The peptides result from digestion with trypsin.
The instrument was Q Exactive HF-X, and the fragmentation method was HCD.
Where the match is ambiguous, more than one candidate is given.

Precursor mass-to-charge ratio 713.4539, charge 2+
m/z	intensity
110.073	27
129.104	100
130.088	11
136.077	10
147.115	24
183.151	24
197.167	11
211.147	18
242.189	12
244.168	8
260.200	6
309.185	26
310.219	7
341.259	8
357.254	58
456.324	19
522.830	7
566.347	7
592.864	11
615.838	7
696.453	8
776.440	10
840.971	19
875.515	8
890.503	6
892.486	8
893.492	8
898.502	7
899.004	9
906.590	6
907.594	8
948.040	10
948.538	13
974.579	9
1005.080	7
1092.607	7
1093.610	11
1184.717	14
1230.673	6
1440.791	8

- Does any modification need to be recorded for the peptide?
  None to report.

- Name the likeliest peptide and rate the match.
  - KLPLVVYQIQPK | 99%

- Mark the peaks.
  129.10 y(1)-18; 130.09 y(1)-17; 136.08 Imm-Y; 147.12 y(1); 242.19 b(2); 244.17 y(2); 310.22 int PLV; 592.86 y(10)^2; 776.44 y(6); 875.52 y(7); 974.58 y(8); 1184.72 y(10)